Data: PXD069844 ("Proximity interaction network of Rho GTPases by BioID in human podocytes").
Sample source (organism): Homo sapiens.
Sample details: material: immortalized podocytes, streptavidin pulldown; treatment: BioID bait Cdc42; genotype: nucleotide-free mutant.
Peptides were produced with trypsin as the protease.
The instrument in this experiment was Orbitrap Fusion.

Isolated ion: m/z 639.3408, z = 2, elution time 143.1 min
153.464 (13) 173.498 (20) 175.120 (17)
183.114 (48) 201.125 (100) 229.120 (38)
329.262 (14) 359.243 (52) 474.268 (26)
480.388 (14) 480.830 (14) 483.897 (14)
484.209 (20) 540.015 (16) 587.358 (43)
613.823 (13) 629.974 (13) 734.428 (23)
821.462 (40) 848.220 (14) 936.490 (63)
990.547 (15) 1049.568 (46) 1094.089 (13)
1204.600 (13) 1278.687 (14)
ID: EVLDSFLDLAR
Match confidence: 99%
Modified residues: none | Mass error: +0.6 ppm | Source protein: Neutral amino acid transporter B(0) (SLC1A5, Q15758) | Species: Homo sapiens | Order not shown by the fragments: E1-V2, L9-A10
Assigned peaks: 175.12: y1, 359.24: y3, 474.27: y4, 587.36: y5, 734.43: y6, 821.46: y7, 936.49: y8, 1049.57: y9, 229.12: b2, 201.13: a2